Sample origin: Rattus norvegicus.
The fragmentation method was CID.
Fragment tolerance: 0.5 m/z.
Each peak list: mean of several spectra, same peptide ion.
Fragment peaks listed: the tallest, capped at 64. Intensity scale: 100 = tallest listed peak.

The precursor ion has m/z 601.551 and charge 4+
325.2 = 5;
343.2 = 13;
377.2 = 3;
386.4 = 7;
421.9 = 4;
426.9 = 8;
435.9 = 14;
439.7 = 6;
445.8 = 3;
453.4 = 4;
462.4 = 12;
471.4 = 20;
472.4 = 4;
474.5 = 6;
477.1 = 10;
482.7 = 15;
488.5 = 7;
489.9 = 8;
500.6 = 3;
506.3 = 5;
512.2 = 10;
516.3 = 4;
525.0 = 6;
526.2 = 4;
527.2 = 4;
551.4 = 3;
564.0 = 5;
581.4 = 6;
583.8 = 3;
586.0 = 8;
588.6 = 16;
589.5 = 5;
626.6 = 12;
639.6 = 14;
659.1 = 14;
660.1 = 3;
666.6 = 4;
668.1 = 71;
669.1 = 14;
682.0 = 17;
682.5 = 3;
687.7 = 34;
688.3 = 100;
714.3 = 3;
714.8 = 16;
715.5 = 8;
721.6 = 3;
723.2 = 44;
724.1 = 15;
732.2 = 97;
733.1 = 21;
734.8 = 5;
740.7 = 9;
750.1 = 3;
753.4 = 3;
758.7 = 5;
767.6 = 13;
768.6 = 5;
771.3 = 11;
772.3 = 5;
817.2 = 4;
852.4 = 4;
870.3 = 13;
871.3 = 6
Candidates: {"SPGTPSPM(ox)VAQGTQTPHRPSTPR": "99%"}
Elemental formula: C100H163N33O34S
Monoisotopic mass: 2402.1761 Da
Explained intensity: 39%
Order not fixed by the main ion series: S1-P2, G3-T4, P5-S6, P7-M8, T13-R23
Annotation:
732.2 → y13²⁺
668.1 → y12²⁺
687.7 → y19³⁺
639.6 → y11²⁺
767.6 → y14²⁺
343.2 → b4
870.3 → b9
626.6 → y17³⁺
771.3 → b8
512.2 → y14³⁺
740.7 → y21³⁺
871.3 → b9 isotope
772.3 → b8 isotope
852.4 → b9-H2O
527.2 → b6